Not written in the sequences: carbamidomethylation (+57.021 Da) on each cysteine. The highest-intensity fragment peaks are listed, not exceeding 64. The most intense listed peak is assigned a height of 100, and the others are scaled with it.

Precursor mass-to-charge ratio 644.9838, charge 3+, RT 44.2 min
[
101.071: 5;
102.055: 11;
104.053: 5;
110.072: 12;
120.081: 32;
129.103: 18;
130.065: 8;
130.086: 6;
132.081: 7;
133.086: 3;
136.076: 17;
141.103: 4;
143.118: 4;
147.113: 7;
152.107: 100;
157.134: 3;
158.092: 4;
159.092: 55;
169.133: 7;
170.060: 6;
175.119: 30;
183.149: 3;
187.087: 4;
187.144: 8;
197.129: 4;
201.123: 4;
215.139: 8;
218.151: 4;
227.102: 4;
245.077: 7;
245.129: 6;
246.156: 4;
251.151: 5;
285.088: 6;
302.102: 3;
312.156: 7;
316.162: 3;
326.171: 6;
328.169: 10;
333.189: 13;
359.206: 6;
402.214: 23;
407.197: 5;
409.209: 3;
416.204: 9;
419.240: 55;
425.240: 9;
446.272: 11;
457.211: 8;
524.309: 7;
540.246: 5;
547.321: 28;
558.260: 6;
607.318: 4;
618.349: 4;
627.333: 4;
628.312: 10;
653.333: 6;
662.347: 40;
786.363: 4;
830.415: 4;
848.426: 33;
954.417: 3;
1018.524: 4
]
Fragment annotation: [(175.119, "y1"), (246.156, "y2"), (333.189, "y3"), (446.272, "y4"), (547.321, "y5"), (662.347, "y6"), (848.426, "y7"), (1018.524, "y9"), (328.169, "b2"), (457.211, "b3"), (558.260, "b4"), (786.363, "b6"), (158.092, "y1-NH3"), (316.162, "y3-NH3"), (830.415, "y7-H2O"), (416.204, "y7-NH3++"), (540.246, "b4-H2O"), (653.333, "b5-H2O"), (954.417, "b8-H2O"), (102.055, "imm(E)"), (104.053, "imm(M)"), (159.092, "imm(W)")]
Assignment: MK(+68.03)ETIDEGLWDTLSAR
Probability correct: 0.90
Modifications: crotonylation on K2; Elemental formula: C84H133N21O29S; Explained intensity: 40%; Bond coverage: 12 of 15; Protein: Glucose-6-phosphate 1-dehydrogenase (zwf, Q8XCJ6); Protein positions: 70-85; Termini: one end was not made by the enzyme; Residues the ladder does not order: M1-K2, I5-D6, G8-L9

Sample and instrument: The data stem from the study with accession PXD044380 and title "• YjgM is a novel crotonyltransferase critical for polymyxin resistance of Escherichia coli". The sample was taken from Escherichia coli. Conditions of this sample: material: whole-cell protein; genotype: wild type; extract: crotonyl-lysine peptide enrichment. Enzyme used for proteolysis: trypsin. Tandem mass spectra were obtained on Q Exactive by means of HCD fragmentation.